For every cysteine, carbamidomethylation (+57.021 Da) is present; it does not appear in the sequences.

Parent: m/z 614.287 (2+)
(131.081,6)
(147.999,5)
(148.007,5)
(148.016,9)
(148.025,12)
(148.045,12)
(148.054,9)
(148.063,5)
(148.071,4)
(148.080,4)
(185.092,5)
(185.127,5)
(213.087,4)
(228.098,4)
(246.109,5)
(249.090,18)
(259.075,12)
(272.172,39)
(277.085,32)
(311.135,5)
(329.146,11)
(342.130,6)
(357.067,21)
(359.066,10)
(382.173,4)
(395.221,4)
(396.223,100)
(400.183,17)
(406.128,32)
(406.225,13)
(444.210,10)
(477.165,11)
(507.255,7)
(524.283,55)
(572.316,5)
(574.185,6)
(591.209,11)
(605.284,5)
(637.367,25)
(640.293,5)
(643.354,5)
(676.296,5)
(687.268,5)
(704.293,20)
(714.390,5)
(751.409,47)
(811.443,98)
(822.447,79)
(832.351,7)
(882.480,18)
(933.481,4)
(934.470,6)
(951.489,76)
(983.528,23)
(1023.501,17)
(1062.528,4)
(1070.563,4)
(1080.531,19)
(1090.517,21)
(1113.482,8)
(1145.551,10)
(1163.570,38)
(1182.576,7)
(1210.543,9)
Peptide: M(+15.99)EEANIQPNR(+10.01) (99%)
Modifications: oxidation on M1 and a heavy SILAC label on R10
Formula: C42[13C]6H80N12[15N]4O19S
Theoretical neutral mass: 1226.5589 Da
Matched intensity: 55%
Backbone bonds with an ion: 8 of 9
Protein: Leucine-rich PPR motif-containing protein, mitochondrial (LRPPRC, P42704)
Position in protein: 188-197
Fragment assignments: y1 at 185.127; b2-CH4SO at 213.087; a2 at 249.090; b2-H2O at 259.075; b2 at 277.085; b3-CH4SO at 342.130; y3 at 396.223; b3 at 406.128; b4 at 477.165; y4-NH3 at 507.255; y4 at 524.283; b5-NH3 at 574.185; b5 at 591.209; parent-H2O++ at 605.284; y5 at 637.367; b6-CH4SO at 640.293; a6 at 676.296; b6-NH3 at 687.268; b6 at 704.293; y6 at 751.409; y7 at 822.447; b7 at 832.351; y8-H2O at 933.481; y8-NH3 at 934.470; y8 at 951.489; y9-H2O at 1062.528; y9 at 1080.531

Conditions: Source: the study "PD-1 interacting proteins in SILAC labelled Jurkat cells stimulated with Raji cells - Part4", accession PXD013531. The sample originates from Homo sapiens. The sample: strain: Jurkat T cells with heavy-labelled Raji B cells; material: PD-1-OST affinity-purified complexes from cell lysate; extract: Strep-Tactin affinity purification. Enzyme: trypsin. The spectra were recorded on Orbitrap Fusion Lumos. The software merged each recognised isotope cluster into one peak at charge 1.